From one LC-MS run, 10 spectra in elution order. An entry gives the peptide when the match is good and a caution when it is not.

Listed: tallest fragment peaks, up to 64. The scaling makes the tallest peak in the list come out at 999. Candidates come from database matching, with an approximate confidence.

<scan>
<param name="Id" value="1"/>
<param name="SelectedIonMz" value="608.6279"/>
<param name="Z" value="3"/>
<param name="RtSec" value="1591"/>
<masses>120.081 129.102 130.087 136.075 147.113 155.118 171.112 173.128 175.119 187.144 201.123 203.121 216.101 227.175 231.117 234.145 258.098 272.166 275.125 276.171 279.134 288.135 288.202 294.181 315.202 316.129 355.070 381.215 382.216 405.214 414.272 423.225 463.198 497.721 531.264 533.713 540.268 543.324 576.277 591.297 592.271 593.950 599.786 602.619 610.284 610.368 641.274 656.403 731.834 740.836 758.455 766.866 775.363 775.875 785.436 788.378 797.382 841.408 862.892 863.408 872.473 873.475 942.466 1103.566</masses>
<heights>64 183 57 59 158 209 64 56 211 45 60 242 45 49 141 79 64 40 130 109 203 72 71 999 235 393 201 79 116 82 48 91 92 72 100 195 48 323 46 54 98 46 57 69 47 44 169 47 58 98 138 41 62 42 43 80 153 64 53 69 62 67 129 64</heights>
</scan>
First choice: VMLGETNPADSKPGTIR, carrying a calcium ion in place of two protons (+37.947 Da) at an undetermined site
Confidence: 90%
Assignments: 175.12 (y(1)) | 288.20 (y(2)) | 543.32 (y(5)) | 272.17 (y(5)++) | 758.46 (y(7)) | 540.27 (y(10)++) | 740.84 (y(14)++) | 797.38 (y(15)++) | 862.89 (y(16)++) | 231.12 (b(2)) | 641.27 (b(12)++) | 531.26 (y(10)-H2O++) | 731.83 (y(14)-H2O++) | 788.38 (y(15)-H2O++) | 203.12 (a(2)) | 602.62 (precursor-H2O+++)

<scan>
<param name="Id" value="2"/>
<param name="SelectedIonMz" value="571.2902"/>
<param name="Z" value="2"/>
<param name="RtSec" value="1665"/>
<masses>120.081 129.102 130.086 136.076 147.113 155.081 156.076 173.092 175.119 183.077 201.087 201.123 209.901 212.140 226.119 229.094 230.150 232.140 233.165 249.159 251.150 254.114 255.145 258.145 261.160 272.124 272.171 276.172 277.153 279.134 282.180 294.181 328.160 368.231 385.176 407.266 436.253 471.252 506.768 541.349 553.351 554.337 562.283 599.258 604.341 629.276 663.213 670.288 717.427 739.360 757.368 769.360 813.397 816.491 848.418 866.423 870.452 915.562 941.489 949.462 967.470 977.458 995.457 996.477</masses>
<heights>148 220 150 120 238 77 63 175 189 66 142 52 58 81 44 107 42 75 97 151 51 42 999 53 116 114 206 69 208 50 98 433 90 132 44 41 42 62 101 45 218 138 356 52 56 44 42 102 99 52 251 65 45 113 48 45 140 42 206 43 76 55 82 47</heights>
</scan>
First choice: EAALSTALSEK with a sodium ion in place of a proton (+21.982 Da) (unlocalised)
Confidence: 90%
Assignments: 147.11 (y(1)) | 757.37 (y(7)) | 870.45 (y(8)) | 941.49 (y(9)) | 471.25 (y(9)++) | 506.77 (y(10)++) | 201.09 (b(2)) | 272.12 (b(3)) | 995.46 (b(10)) | 129.10 (y(1)-H2O) | 130.09 (y(1)-NH3) | 739.36 (y(7)-H2O) | 183.08 (b(2)-H2O) | 254.11 (b(3)-H2O) | 977.46 (b(10)-H2O) | 173.09 (a(2)) | 967.47 (a(10)) | 562.28 (precursor-H2O++)

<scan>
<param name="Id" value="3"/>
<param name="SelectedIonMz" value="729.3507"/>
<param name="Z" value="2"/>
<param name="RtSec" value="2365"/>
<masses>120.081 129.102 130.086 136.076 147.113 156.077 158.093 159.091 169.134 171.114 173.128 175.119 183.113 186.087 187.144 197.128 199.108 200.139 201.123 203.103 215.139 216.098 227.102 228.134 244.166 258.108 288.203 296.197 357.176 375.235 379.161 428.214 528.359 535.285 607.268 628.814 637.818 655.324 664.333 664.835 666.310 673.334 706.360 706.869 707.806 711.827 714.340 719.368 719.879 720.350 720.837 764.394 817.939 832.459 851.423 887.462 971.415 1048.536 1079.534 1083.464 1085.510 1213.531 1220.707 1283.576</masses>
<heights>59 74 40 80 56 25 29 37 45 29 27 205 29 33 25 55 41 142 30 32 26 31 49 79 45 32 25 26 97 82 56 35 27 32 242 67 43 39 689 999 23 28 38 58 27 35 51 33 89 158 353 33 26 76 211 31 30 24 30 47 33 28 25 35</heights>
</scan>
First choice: NIEIDSPYEISR + a sodium ion in place of a proton (+21.982 Da) (site open)
Confidence: 90%
Assignments: 175.12 (y(1)) | 375.24 (y(3)) | 764.39 (y(6)) | 851.42 (y(7)) | 1079.53 (y(9)) | 228.13 (b(2)) | 379.16 (b(3)) | 607.27 (b(5)) | 1083.46 (b(9)) | 1283.58 (b(11)) | 158.09 (y(1)-NH3) | 1213.53 (y(10)-NH3) | 200.14 (a(2)) | 720.84 (precursor-NH3++) | 136.08 (imm Y)

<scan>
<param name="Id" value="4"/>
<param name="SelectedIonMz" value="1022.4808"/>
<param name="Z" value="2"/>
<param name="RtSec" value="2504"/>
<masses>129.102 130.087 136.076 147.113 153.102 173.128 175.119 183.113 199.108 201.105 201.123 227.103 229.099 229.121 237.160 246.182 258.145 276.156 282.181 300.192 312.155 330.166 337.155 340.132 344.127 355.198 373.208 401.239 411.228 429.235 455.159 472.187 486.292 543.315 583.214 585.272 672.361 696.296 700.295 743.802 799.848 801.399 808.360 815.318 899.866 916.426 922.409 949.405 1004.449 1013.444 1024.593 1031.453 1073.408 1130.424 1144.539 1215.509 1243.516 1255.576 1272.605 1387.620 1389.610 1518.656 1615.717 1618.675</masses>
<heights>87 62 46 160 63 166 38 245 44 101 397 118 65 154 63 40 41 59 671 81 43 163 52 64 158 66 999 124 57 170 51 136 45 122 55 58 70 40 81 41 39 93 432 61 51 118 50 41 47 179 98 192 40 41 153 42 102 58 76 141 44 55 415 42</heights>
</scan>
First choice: VTVEPMDQLDDEEGLPEK
Confidence: 99%
Assignments: 147.11 (y(1)) | 276.16 (y(2)) | 373.21 (y(3)) | 486.29 (y(4)) | 543.32 (y(5)) | 672.36 (y(6)) | 801.40 (y(7)) | 916.43 (y(8)) | 1031.45 (y(9)) | 1144.54 (y(10)) | 1272.61 (y(11)) | 1387.62 (y(12)) | 1518.66 (y(13)) | 1615.72 (y(14)) | 808.36 (y(14)++) | 922.41 (y(16)++) | 201.12 (b(2)) | 300.19 (b(3)) | 429.24 (b(4)) | 129.10 (y(1)-H2O) | 130.09 (y(1)-NH3) | 258.15 (y(2)-H2O) | 355.20 (y(3)-H2O) | 1013.44 (y(9)-H2O) | 1255.58 (y(11)-NH3) | 799.85 (y(14)-NH3++) | 183.11 (b(2)-H2O) | 282.18 (b(3)-H2O) | 411.23 (b(4)-H2O) | 173.13 (a(2)) | 401.24 (a(4)) | 199.11 (internal EP-CO) | 201.11 (internal PM-CO) | 227.10 (internal EP) | 229.10 (internal PM) | 312.16 (internal TVE-H2O) | 330.17 (internal TVE) | 344.13 (internal PMD) | 472.19 (internal PMDQ) | 585.27 (internal PMDQL) | 700.30 (internal PMDQLD)

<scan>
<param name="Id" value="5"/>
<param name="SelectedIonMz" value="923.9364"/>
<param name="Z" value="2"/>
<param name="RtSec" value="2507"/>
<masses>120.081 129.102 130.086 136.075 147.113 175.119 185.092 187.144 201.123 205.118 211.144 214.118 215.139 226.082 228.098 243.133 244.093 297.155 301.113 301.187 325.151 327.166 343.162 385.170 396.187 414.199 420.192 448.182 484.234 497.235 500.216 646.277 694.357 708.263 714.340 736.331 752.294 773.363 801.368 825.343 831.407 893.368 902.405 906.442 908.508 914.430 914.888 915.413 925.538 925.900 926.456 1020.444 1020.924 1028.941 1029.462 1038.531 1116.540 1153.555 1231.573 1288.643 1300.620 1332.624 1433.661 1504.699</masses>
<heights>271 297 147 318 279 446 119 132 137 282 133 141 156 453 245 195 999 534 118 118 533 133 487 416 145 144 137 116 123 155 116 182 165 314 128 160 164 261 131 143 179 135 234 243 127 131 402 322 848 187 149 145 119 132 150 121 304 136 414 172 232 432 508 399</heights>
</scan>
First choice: unassigned

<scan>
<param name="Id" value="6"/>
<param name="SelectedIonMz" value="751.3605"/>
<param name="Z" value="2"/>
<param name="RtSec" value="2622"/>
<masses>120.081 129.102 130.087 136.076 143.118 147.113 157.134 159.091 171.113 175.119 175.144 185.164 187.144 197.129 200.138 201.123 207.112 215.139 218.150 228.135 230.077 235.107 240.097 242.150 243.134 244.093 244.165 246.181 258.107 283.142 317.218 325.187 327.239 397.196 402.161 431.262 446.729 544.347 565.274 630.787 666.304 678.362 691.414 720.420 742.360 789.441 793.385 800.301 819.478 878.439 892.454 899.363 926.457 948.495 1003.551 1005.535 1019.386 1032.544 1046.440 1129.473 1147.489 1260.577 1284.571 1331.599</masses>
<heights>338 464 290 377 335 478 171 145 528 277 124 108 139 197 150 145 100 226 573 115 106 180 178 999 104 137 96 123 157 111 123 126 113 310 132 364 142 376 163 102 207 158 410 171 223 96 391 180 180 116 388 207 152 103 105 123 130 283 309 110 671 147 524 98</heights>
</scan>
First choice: GLAITFVSDENDAK plus a sodium ion in place of a proton (+21.982 Da), site not determined
Confidence: 90%
Assignments: 147.11 (y(1)) | 218.15 (y(2)) | 800.30 (y(7)) | 899.36 (y(8)) | 1046.44 (y(9)) | 1147.49 (y(10)) | 1260.58 (y(11)) | 630.79 (y(11)++) | 1331.60 (y(12)) | 666.30 (y(12)++) | 171.11 (b(2)) | 242.15 (b(3)) | 789.44 (b(8)) | 926.46 (b(9)) | 1284.57 (b(12)) | 129.10 (y(1)-H2O) | 130.09 (y(1)-NH3) | 200.14 (y(2)-H2O) | 201.12 (y(2)-NH3) | 1129.47 (y(10)-H2O) | 143.12 (a(2)) | 742.36 (precursor-H2O++) | 187.14 (internal IT-CO) | 197.13 (internal IT-H2O) | 215.14 (internal IT) | 230.08 (internal ND) | 244.09 (internal EN) | 120.08 (imm F)

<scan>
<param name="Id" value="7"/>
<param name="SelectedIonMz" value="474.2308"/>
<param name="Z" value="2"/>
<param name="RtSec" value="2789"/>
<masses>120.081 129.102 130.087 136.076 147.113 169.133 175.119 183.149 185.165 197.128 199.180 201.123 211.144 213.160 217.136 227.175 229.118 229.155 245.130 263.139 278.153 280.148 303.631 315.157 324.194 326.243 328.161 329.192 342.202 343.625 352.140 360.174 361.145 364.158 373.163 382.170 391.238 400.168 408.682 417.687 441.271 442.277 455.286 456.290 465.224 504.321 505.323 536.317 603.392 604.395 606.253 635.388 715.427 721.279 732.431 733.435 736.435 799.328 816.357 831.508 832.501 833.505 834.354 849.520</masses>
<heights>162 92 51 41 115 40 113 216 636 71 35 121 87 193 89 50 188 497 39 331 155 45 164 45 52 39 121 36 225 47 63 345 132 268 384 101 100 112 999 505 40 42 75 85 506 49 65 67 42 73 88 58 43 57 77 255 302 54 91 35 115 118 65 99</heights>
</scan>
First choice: IDHILDAL and a calcium ion in place of two protons (+37.947 Da), position not fixed by the fragments
Confidence: 65%
Lower-ranked matches: IDIHLDAL with a calcium ion in place of two protons (+37.947 Da); the site is not settled, 20%
These differ by one swap of neighbours.
Assignments (first sequence): 360.17 (y(6)++) | 417.69 (y(7)++) | 229.12 (b(2)) | 373.16 (b(6)++) | 816.36 (b(7)) | 408.68 (b(7)++) | 364.16 (b(6)-H2O++) | 201.12 (a(2)) | 465.22 (precursor-H2O++)

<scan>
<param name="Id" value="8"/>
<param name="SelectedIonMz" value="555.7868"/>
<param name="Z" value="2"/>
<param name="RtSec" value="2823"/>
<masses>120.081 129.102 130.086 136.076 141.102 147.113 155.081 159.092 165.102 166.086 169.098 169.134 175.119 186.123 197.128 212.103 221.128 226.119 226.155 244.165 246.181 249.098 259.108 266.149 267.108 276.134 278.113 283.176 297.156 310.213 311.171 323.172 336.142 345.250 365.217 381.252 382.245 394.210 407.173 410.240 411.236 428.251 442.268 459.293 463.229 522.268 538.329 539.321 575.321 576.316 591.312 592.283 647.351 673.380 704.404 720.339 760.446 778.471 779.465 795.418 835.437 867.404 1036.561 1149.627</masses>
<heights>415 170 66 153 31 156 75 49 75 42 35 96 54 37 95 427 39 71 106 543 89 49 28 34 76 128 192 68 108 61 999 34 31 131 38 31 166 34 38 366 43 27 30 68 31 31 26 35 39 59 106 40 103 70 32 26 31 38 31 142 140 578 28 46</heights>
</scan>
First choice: FQMIPLDPK and a sodium ion in place of a proton (+21.982 Da), position not fixed by the fragments
Confidence: 90%
Assignments: 147.11 (y(1)) | 244.17 (y(2)) | 591.31 (y(5)) | 835.44 (y(7)) | 276.13 (b(2)) | 407.17 (b(3)) | 867.40 (b(7)) | 129.10 (y(1)-H2O) | 130.09 (y(1)-NH3) | 226.16 (y(2)-H2O) | 259.11 (b(2)-NH3) | 120.08 (imm F)

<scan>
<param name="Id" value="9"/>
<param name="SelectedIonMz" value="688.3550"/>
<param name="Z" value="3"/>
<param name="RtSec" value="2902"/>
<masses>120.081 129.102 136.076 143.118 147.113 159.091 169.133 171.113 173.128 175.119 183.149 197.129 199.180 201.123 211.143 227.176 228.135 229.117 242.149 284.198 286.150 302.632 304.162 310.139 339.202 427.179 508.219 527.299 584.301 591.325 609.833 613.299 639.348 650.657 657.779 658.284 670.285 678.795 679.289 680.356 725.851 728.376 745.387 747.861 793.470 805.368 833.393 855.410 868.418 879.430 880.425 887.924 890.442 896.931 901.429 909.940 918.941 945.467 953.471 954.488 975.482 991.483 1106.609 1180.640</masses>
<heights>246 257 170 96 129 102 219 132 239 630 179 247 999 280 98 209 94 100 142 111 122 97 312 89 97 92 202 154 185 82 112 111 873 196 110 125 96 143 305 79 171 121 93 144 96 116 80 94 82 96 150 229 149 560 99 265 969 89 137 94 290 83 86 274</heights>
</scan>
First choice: IIGAVDQIQLTQAQLEER plus a calcium ion in place of two protons (+37.947 Da), site not determined
Confidence: 25%
Assignments: 175.12 (y(1)) | 304.16 (y(2)) | 745.39 (y(6)) | 805.37 (y(13)++) | 890.44 (y(15)++) | 918.94 (y(16)++) | 975.48 (y(17)++) | 650.66 (y(17)+++) | 227.18 (b(2)) | 284.20 (b(3)) | 286.15 (y(2)-H2O) | 909.94 (y(16)-H2O++) | 199.18 (a(2)) | 228.14 (internal GAV) | 242.15 (internal IGA)

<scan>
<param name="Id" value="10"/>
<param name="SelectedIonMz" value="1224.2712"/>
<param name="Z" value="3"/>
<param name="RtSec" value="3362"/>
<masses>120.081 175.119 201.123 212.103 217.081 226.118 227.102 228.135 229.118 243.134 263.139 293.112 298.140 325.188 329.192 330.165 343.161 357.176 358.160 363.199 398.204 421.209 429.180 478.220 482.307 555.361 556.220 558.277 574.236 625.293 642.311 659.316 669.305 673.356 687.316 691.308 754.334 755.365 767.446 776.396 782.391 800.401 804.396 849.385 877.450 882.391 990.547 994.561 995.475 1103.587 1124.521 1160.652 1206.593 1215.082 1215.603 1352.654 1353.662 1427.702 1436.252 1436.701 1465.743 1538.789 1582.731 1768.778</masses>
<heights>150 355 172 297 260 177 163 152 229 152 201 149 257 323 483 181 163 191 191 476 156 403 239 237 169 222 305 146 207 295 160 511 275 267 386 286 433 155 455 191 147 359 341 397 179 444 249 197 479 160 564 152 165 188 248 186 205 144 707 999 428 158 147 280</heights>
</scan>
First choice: SELEDLLPSRPEVPNIIGETEEVELQEFDSTR
Confidence: 99%
Assignments: 175.12 (y(1)) | 363.20 (y(3)) | 478.22 (y(4)) | 625.29 (y(5)) | 754.33 (y(6)) | 882.39 (y(7)) | 995.48 (y(8)) | 1124.52 (y(9)) | 1582.73 (y(13)) | 1768.78 (y(15)) | 217.08 (b(2)) | 330.17 (b(3)) | 574.24 (b(5)) | 687.32 (b(6)) | 800.40 (b(7)) | 1465.74 (b(13)) | 1427.70 (y(25)-NH3++) | 556.22 (b(5)-H2O) | 669.31 (b(6)-H2O) | 782.39 (b(7)-H2O) | 1215.60 (b(22)-H2O++) | 325.19 (internal PNI) | 358.16 (internal LED) | 120.08 (imm F)

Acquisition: The material is from Homo sapiens. Conditions of this sample: strain: HBMEC (human brain microvascular endothelial cells). Protease used: trypsin. Instrument = Q Exactive HF; fragmentation = HCD.